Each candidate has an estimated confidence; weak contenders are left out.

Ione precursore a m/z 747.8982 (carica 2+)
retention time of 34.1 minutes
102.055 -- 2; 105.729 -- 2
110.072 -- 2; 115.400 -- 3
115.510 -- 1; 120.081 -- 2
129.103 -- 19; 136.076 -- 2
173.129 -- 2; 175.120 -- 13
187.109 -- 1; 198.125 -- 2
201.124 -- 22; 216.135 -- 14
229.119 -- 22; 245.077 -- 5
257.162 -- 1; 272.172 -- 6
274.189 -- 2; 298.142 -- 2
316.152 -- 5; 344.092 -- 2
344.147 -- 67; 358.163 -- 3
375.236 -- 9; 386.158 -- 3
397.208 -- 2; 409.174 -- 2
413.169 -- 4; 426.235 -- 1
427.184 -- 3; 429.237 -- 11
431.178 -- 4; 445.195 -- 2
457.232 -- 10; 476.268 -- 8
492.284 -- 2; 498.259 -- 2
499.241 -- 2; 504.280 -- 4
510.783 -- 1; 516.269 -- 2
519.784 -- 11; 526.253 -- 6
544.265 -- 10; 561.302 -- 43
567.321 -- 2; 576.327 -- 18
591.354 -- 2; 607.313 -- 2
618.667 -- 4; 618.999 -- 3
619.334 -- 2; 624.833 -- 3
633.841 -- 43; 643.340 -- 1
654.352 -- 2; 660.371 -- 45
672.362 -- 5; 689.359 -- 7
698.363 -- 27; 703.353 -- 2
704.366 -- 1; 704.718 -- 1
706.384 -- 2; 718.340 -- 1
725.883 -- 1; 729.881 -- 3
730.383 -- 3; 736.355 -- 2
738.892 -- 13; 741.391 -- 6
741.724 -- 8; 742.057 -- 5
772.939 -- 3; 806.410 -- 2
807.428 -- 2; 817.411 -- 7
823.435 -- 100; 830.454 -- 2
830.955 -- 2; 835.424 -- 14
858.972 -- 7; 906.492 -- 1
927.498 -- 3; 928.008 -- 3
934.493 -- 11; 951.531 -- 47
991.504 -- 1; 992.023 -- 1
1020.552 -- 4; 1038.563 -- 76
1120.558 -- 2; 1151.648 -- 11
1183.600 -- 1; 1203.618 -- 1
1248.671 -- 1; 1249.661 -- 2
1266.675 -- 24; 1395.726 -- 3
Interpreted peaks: 102.055 imm E, 136.076 imm Y, 175.120 y1+, 198.125 int. SK-H2O, 201.124 a2+, 216.135 int. SK, 229.119 b2+, 245.077 int. ED, 257.162 y2-NH3+, 274.189 y2+, 316.152 a3+, 344.147 b3+, 358.163 int. EDL, 375.236 y3+, 429.237 a4+, 445.195 int. EDLS, 457.232 b4+, 476.268 y8++, 492.284 int. LSKY, 504.280 y4+, 510.783 y9-H2O++, 516.269 a5+, 519.784 y9++, 526.253 b5-H2O+, 544.265 b5+, 561.302 y5+, 567.321 y10-H2O++, 576.327 y10++, 624.833 y11-H2O++, 633.841 y11++, 643.340 y6-NH3+, 654.352 b6-H2O+, 660.371 y6+, 672.362 b6+, 689.359 y12-H2O++, 698.363 y12++, 738.892 parent-H2O++, 806.410 y7-NH3+, 807.428 a7+, 817.411 b7-H2O+, 823.435 y7+, 835.424 b7+, 906.492 a8+, 934.493 b8+, 951.531 y8+, 1020.552 y9-H2O+, 1038.563 y9+, 1120.558 b10+, 1151.648 y10+, 1248.671 y11-H2O+, 1266.675 y11+, 1395.726 y12+
Likeliest peptide: VEDLSKYVGETVR
Chance of being right: 0.99
Modified residues: none
Chemical formula: C65H107N17O23
Calculated mass: 1493.7726 Da
Error: +6.2 ppm
Bonds covered: 12 of 12
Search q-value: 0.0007
Source protein: 4-hydroxy-3-methylbut-2-enyl diphosphate reductase (ispH, A0A1M6HHQ0)
Position in protein: 467-479
Cleavage: one end was not made by the enzyme
Residues the ladder does not order: none

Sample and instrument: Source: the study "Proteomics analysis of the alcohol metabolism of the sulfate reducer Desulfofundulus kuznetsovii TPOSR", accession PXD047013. The analysed material came from Desulfofundulus sp. TPOSR. Sample conditions: strain: TPOSR (DSM 110707); genome: GCF_011393055.1; material: cells; treatment: lactate (20 mM) as electron donor; time: mid-exponential phase. Digest: trypsin. Which instrument and fragmentation? Orbitrap Exploris 480 and HCD.